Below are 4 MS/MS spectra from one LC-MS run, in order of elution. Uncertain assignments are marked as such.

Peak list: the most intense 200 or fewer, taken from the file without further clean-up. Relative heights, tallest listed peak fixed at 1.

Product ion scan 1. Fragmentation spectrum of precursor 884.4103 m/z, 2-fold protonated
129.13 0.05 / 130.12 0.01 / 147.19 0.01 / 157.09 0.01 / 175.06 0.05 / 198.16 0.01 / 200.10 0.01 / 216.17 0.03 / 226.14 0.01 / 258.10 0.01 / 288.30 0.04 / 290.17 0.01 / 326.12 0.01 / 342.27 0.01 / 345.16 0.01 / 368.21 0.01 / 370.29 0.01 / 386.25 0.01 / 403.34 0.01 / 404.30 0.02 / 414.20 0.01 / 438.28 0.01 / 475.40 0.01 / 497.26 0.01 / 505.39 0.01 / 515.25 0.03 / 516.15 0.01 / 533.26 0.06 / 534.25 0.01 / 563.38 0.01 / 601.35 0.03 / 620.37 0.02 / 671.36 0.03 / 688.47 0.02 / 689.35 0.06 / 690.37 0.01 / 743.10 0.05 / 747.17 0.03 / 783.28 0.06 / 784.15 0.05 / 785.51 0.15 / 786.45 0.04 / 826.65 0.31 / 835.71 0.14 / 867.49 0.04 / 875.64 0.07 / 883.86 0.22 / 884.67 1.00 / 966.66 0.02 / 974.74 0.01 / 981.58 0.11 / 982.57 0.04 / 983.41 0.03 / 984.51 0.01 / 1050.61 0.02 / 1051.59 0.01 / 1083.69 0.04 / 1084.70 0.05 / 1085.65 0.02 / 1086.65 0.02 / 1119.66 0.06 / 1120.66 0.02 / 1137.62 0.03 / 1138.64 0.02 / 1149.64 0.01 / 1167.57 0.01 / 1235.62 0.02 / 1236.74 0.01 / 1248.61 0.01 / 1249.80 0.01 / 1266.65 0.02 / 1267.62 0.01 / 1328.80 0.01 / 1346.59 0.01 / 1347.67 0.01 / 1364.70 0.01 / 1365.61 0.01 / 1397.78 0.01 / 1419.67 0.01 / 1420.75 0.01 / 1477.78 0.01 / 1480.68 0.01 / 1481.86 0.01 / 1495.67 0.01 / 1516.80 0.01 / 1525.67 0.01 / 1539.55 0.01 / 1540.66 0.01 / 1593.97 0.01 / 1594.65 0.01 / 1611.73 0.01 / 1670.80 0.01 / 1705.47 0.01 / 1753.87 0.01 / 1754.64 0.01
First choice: TSSKESS[+79.9663]PVPSPTLDR, probability 98%
Calculated monoisotopic mass: 1766.8088 Da
Explained intensity: 31%
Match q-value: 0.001
Protein match: Spectrin beta chain, non-erythrocytic 1 (Sptbn1, Q62261)
Species: Mus musculus
Precursor neutral mass: 1766.806 Da
What each peak is: 785.51: y7 | 835.71: parent-H3PO4++ | 981.58: y9 | 875.64: parent-H2O++ | 533.26: b5 | 689.35: b7-H3PO4 | 175.06: y1 | 601.35: y5 | 747.17: y13++ | 671.36: y6-NH3 | 1137.62: y11-H3PO4 | 515.25: b5-H2O | 1050.61: y10-H3PO4 | 404.30: b4 | 1235.62: y11 | 1266.65: y12-H3PO4 | 688.47: y6 | 1138.64: y11-H3PO4 isotope | 620.37: b6 | 534.25: b5 isotope | 690.37: b7-H3PO4 isotope | 1149.64: b11-H2O | 1051.59: y10-H3PO4 isotope | 1167.57: b11 | 258.10: b3-H2O | 1346.59: y12-H2O | 1236.74: y11 isotope | 290.17: y2 | 403.34: y3 | 505.39: a5 | 516.15: b5-H2O isotope | 157.09: y1-H2O | 1364.70: y12 | 1481.86: y14-H3PO4 | 1495.67: b15-H3PO4

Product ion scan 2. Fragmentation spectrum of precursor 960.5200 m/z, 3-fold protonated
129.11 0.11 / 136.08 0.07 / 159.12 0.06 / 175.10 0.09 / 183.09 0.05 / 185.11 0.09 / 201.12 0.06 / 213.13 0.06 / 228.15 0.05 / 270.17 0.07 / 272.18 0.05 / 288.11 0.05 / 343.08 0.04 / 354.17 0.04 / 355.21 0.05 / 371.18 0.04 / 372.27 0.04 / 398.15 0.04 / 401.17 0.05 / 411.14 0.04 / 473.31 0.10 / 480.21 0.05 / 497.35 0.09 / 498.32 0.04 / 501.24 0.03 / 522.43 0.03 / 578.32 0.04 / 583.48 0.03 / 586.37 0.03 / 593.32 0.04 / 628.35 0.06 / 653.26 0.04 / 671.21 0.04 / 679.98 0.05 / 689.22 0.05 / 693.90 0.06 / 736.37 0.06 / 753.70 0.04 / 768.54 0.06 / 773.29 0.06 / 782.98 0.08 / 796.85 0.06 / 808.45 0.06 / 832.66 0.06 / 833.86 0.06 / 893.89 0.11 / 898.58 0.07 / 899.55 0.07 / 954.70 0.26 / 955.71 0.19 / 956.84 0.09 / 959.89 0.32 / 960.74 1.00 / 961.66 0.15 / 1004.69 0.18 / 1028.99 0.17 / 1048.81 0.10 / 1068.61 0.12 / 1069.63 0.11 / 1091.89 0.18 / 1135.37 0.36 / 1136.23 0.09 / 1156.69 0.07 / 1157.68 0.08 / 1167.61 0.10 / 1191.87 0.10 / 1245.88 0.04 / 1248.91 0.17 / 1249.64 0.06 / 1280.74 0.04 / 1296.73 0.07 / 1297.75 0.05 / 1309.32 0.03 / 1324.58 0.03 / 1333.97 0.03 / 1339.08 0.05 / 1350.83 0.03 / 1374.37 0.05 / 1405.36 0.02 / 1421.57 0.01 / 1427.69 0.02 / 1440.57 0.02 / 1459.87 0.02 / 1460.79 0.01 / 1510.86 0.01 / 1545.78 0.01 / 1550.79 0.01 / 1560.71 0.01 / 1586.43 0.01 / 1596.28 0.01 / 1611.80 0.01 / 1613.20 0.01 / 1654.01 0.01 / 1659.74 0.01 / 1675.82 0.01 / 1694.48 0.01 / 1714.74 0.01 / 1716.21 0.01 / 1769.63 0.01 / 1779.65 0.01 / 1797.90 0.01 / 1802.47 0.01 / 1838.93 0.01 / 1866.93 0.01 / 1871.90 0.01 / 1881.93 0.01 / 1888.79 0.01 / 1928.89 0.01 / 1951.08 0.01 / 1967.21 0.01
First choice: LVGLNLSSSPVSPVESPLRAWAEEGKR with an M+1 precursor, probability 85%
Calculated monoisotopic mass: 2877.5349 Da
Explained intensity: 25%
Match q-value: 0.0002
Protein match: Spindle and centriole-associated protein 1 (Spice1, Q8C804)
Species: Mus musculus
Precursor neutral mass: 2878.538 Da (M+1 peak)
What each peak is: 1135.37: y21++ | 1004.69: y18++ | 1091.89: y20++ | 1248.91: y23++ | 1191.87: y22++ | 185.11: a2 | 175.10: y1 | 497.35: b5 | 270.17: b3 | 832.66: b17++ | 213.13: b2 | 159.12: immonium W | 480.21: b5-NH3 | 355.21: a4 | 1374.37: y26-H2O++ | 689.22: y6 | 593.32: b6-NH3 | 498.32: b5 isotope | 1333.97: y25++ | 1350.83: b14

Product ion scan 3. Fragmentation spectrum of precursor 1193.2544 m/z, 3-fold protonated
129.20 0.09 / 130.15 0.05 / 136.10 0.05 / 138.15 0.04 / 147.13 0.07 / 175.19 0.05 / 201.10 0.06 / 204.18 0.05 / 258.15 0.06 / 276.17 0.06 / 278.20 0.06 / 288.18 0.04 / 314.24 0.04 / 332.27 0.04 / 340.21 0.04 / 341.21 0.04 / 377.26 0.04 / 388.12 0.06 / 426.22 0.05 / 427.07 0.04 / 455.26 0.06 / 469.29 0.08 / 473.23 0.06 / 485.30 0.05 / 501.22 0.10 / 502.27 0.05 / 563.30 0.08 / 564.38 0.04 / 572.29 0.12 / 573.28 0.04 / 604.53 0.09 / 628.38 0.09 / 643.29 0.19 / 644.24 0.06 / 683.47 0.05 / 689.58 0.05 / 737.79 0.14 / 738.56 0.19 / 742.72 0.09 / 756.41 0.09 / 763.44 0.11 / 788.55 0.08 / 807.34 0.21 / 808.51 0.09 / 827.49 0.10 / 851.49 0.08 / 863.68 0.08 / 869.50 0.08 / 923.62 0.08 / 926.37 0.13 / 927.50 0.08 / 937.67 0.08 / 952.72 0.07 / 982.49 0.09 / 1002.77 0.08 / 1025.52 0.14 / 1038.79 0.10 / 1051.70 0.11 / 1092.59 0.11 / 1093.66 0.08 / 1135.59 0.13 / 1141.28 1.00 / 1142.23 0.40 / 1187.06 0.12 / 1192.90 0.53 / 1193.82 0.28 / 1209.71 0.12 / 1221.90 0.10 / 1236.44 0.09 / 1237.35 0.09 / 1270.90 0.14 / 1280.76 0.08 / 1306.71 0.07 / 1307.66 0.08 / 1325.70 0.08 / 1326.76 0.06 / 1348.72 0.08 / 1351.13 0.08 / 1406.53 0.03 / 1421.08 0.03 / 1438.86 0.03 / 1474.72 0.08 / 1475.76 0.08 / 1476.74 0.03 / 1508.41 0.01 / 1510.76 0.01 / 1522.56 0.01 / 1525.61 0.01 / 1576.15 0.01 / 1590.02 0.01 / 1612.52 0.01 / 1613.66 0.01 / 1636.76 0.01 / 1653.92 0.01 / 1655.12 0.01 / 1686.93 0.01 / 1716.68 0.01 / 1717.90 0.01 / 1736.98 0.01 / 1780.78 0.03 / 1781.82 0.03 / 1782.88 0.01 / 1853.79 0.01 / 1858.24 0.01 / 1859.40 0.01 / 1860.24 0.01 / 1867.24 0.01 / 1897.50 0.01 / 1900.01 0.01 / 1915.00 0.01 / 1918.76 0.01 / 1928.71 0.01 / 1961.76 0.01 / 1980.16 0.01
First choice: IRAQPLEDLDGFQELFQTPAGANDSVTVEESAK with an M+2 precursor, probability 55% or IRAQPLEDLDGFQ[+0.9840]ELFQTPAGANDSVTVEESAK with an M+1 precursor, probability 30% or IRAQPLEDLDGFQELFQTPAGAN[+0.9840]DSVTVEESAK with an M+1 precursor, probability 10%
The 1 Da shift has two readings: isotope or deamidation.
Protein match: Proliferation marker protein Ki-67 (Mki67, E9PVX6)
Species: Mus musculus
Precursor neutral mass: 3576.741 Da (M+2 peak)
What each peak is under the best match: 807.34: b14++ | 737.79: y15++ | 1270.90: y24++ | 1135.59: b20++ | 926.37: y18++ | 1051.70: b18++ | 763.44: y7 | 982.49: y19++ | 742.72: b13++ | 129.20: y1-H2O | 788.55: y16++ | 923.62: b8 | 469.29: b4 | 563.30: y5 | 1348.72: b25-H2O++ | 1475.76: y15 isotope | 863.68: b15++ | 1307.66: y13 isotope | 1474.72: y15 | 1306.71: y13 | 147.13: y1 | 201.10: y2-NH3 | 689.58: y14++ | 288.18: y3-NH3 | 564.38: y5 isotope | 340.21: b6++

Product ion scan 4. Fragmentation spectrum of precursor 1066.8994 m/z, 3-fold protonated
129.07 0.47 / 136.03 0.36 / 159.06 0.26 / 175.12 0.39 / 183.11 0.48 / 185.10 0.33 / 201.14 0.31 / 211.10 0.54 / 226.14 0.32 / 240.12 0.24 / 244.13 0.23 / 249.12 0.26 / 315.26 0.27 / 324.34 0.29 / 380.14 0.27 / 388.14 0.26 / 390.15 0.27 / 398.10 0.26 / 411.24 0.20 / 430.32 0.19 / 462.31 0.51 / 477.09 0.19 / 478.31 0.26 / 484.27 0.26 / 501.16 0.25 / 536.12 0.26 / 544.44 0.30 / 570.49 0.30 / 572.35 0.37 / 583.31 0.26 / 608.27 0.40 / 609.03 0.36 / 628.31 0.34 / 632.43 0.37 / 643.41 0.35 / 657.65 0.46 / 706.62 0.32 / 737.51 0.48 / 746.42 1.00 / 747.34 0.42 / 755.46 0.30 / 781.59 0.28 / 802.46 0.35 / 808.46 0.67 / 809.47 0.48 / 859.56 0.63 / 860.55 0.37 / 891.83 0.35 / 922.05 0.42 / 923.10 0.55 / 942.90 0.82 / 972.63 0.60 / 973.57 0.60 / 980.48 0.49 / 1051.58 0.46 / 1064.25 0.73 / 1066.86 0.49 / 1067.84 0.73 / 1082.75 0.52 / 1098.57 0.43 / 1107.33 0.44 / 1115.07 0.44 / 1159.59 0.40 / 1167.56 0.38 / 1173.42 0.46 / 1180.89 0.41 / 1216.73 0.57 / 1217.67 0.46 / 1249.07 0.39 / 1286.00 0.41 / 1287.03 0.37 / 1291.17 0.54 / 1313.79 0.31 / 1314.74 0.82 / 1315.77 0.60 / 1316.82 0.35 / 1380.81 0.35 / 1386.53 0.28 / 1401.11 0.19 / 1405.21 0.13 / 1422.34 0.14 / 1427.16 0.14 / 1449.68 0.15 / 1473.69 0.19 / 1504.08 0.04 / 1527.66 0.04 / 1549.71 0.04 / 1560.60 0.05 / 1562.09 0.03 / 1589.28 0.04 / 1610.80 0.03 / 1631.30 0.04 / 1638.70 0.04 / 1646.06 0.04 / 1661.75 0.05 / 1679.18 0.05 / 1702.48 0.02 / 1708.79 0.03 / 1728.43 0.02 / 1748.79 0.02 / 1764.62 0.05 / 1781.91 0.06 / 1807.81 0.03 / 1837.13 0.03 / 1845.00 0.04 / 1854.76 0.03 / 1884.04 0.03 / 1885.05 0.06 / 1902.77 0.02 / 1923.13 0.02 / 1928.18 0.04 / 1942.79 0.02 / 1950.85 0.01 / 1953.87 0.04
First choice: SESPKGVNSSLEVPIISSGGNWLINGLSSLR with an M+1 precursor, probability 85%
Calculated monoisotopic mass: 3196.6728 Da
Explained intensity: 25%
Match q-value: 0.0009
Protein match: Rho GTPase-activating protein 22 (Arhgap22, Q8BL80)
Species: Mus musculus
Precursor neutral mass: 3197.676 Da (M+1 peak)
What each peak is: 746.42: y7 | 1314.74: b13 | 942.90: y18++ | 859.56: y8 | 972.63: y9 | 1315.77: b13 isotope | 462.31: y4 | 737.51: y14++ | 747.34: y7 isotope | 608.27: b12++ | 175.12: y1 | 860.55: y8 isotope | 632.43: y6 | 706.62: b14++ | 159.06: immonium W | 430.32: y8++ | 1473.69: y14 | 1884.04: y18

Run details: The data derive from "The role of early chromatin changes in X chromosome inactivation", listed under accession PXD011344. The sample was taken from Mus musculus. Conditions of this sample: strain: TX1072 female embryonic stem cell line or derived clone; material: embryonic stem cell nuclear extract; extract: anti-FLAG immunoprecipitation, on-bead digest. The digesting enzyme was trypsin. The fragmentation method was HCD, and the measurements were made on Orbitrap Fusion. Fragment tolerance: 0.5 m/z.